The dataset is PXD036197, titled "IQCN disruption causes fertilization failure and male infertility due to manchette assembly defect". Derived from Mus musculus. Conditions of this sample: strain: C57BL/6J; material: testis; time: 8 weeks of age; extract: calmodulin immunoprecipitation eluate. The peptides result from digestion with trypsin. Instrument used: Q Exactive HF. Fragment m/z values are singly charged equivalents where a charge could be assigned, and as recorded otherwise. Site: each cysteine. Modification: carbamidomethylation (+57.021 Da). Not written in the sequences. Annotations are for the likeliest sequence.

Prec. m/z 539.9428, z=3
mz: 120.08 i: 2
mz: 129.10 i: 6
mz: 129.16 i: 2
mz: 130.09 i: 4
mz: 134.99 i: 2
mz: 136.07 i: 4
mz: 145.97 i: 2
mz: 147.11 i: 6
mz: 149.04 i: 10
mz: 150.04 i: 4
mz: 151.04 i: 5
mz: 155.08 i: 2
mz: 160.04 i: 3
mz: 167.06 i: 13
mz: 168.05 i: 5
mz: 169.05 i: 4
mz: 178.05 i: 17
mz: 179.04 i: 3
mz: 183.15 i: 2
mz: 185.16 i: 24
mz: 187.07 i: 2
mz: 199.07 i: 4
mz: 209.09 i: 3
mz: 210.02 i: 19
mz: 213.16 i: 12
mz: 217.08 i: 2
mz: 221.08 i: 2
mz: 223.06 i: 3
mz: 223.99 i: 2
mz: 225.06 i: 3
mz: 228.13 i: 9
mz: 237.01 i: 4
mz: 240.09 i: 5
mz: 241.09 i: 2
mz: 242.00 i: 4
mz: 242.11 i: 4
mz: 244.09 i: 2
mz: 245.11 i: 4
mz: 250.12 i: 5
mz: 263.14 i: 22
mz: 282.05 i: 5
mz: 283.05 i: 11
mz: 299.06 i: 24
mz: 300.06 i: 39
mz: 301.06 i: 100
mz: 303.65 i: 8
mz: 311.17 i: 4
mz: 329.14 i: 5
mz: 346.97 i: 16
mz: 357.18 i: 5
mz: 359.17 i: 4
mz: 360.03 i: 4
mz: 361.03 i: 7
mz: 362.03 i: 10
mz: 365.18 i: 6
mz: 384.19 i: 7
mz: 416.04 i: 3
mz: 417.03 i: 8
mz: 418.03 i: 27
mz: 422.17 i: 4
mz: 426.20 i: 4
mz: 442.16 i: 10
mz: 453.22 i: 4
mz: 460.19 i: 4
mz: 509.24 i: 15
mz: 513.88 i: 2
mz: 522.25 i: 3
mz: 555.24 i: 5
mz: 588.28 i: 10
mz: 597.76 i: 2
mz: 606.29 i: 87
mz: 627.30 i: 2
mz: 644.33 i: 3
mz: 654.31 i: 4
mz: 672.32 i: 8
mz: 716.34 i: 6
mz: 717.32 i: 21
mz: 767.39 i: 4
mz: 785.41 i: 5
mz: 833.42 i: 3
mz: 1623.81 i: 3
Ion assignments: [(606.29, "y6"), (185.16, "a2"), (717.32, "y7-NH3"), (509.24, "y5"), (213.16, "b2"), (588.28, "y6-H2O"), (228.13, "int GGL"), (672.32, "b7"), (303.65, "y6^2+"), (716.34, "y7-H2O"), (129.10, "y1-H2O"), (147.11, "y1"), (365.18, "y3"), (785.41, "b8"), (329.14, "int PGSS"), (357.18, "int EGGL"), (654.31, "b7-H2O"), (242.11, "int PGS"), (130.09, "y1-NH3"), (460.19, "int PGSSM"), (767.39, "b8-H2O"), (833.42, "y8"), (644.33, "a7"), (244.09, "int EGG")]
Peptide candidates:
- LVESEGGLVQPGSSMK (prob. 90%)
Mods: none | Formula: C68H116N18O25S | Error: -0.9 ppm | Intensity explained: 35% | Cleavages seen: 7 of 15 | Source protein: Immunoglobulin heavy variable 5-16 (Ighv5-16, A0A0B4J1P4) | Position in protein: 23-38 | Protein's organism: Mus musculus | Order taken from the database: L1-V2, E3-G7, V9-Q10, G12-S13, S14-M15